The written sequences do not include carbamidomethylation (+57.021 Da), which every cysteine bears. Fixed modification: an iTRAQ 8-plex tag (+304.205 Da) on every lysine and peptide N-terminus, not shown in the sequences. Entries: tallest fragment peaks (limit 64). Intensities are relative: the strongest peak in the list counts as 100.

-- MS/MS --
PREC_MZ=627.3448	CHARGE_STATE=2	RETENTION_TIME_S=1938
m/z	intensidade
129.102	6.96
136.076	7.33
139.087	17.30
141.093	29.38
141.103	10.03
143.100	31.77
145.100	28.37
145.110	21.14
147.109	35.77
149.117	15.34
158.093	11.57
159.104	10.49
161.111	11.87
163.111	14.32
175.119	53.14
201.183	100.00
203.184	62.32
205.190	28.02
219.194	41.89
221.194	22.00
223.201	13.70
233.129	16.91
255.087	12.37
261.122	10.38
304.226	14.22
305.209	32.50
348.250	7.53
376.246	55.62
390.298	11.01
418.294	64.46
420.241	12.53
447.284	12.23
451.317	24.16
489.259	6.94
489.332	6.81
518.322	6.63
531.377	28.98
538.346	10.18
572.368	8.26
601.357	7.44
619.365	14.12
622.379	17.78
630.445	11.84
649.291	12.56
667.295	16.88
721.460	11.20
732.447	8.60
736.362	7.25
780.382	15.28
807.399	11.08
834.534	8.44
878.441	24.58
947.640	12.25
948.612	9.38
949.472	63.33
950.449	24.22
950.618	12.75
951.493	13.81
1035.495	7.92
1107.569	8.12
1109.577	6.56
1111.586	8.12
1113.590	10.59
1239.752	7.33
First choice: AAATLMSER - 99%
Molecular formula: C45[13C]7H92N15[15N]O17S
Calculated monoisotopic mass: 1252.6752 Da
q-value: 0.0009
Precursor neutral mass: 1252.675 Da
Explained peaks: 158.093 -> y1-NH3 | 175.119 -> y1 | 305.209 -> intact tag | 348.250 -> a1 | 376.246 -> b1 | 447.284 -> b2 | 518.322 -> b3 | 601.357 -> b4-H2O | 619.365 -> b4 | 732.447 -> b5 | 736.362 -> y6 | 807.399 -> y7 | 878.441 -> y8

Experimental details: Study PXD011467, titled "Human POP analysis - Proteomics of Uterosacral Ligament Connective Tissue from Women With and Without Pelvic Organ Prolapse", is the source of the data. Organism of origin: Homo sapiens. Sample conditions: material: uterosacral ligament connective tissue. The proteins had been digested by trypsin. Instrument for these spectra: Q Exactive.